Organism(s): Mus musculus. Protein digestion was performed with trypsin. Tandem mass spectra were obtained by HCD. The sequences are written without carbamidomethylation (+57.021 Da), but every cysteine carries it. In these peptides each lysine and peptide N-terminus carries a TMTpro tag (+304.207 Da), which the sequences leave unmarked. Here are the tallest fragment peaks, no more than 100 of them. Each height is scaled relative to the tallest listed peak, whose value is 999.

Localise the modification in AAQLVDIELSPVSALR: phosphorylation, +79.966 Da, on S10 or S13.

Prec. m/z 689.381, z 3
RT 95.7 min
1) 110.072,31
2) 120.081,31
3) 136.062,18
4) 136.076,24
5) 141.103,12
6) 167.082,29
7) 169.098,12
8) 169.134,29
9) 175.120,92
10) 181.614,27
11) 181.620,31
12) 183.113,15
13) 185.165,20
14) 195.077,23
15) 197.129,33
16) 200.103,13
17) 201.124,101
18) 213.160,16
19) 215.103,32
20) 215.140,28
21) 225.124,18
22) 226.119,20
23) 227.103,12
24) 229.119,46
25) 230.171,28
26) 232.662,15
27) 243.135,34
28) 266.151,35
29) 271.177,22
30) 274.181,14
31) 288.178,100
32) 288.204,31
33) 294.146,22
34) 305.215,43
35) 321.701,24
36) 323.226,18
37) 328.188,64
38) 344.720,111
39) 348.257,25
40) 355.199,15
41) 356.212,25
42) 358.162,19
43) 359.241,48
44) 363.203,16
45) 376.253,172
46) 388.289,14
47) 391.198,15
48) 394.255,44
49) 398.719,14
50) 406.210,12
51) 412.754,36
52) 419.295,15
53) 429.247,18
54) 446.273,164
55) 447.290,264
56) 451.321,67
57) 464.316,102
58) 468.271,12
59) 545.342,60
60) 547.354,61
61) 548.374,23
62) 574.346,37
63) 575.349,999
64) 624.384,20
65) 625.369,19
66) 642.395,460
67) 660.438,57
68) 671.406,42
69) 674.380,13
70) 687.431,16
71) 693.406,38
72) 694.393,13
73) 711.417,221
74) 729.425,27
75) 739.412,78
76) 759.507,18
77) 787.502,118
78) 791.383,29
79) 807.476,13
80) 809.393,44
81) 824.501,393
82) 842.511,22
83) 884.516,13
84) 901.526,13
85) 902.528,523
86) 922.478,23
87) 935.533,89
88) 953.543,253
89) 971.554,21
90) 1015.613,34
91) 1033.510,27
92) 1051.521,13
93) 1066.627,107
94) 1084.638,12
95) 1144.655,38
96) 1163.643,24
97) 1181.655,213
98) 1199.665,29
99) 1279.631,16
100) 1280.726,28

Supporting ion data: y4 at 446.273, y5 at 545.342 and y6 at 642.395. Fit: S10, not S13. The peptide is AAQLVDIELS(ph)PVSALR, with the modification on S10.

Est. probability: 99%
Explained peaks:
* 169.134 = PV-CO internal
* 175.120 = y1
* 185.165 = LV-CO internal
* 197.129 = PV internal
* 200.103 = AQ internal
* 201.124 = DI-CO internal
* 213.160 = LV internal
* 215.103 = VD internal
* 215.140 = IE-CO internal
* 225.124 = IE-H2O internal
* 229.119 = DI internal
* 243.135 = IE internal
* 271.177 = y2-NH3
* 288.204 = y2
* 305.215 = intact tag
* 321.701 = y6(2+)
* 328.188 = LVD internal
* 348.257 = a1
* 355.199 = PVSA internal
* 356.212 = y7-H3PO4(2+)
* 358.162 = DIE internal
* 359.241 = y3
* 376.253 = b1
* 412.754 = y8-H3PO4(2+)
* 419.295 = a2
* 429.247 = y4-NH3
* 446.273 = y4
* 447.290 = b2
* 545.342 = y5
* 547.354 = a3
* 575.349 = b3
* 624.384 = y6-H2O
* 625.369 = y6-NH3
* 642.395 = y6
* 671.406 = b4-NH3
* 711.417 = y7-H3PO4
* 759.507 = a5
* 787.502 = b5
* 791.383 = y7-H2O
* 809.393 = y7
* 824.501 = y8-H3PO4
* 884.516 = b6-H2O
* 902.528 = b6
* 922.478 = y8
* 953.543 = y9-H3PO4
* 1015.613 = b7
* 1033.510 = y9-H2O
* 1051.521 = y9
* 1066.627 = y10-H3PO4
* 1144.655 = b8
* 1181.655 = y11-H3PO4
* 1279.631 = y11
* 1280.726 = y12-H3PO4